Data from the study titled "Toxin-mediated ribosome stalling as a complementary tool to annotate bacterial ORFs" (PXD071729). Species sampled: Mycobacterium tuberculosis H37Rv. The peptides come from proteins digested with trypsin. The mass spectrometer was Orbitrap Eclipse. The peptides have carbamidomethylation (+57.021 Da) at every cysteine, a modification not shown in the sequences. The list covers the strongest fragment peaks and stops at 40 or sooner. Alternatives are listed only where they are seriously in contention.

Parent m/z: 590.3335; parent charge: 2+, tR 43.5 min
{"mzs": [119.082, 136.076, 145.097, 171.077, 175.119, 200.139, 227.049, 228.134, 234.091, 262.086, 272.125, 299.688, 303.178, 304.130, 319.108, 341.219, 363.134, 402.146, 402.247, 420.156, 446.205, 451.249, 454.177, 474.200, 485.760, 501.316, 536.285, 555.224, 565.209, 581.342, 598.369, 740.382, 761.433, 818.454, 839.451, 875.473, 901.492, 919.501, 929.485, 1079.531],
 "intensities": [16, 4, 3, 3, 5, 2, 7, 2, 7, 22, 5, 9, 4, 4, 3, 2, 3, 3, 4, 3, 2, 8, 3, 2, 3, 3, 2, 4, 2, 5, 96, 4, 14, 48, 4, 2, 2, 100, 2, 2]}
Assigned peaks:
- y1, 175.119
- y7, 740.382
- y8, 839.451
- b2, 228.134
- b3, 341.219
- a2, 200.139
Top candidate: NLLVGQATHAR, 90%
Modified residues: none
Elemental formula: C50H86N18O15
Intensity explained: 5%
Bond coverage: 4 of 10
From protein: GDSL-like esterase Rv1075c (Rv1075c, O53423)
Position in protein: 27-37
Species: Mycobacterium tuberculosis
Neutral mass: 1178.652 Da
Order not fixed by the main ion series: N1-L2, G5-A10
Apparently also in the isolation window: TCTGYPVVQR (2+), giving b2 262.086, y2 303.178, b3 363.134, y3 402.247, b4 420.156, y4 501.316, y5 598.369, y6 761.433, y7 818.454, y8 919.501, y9 1079.531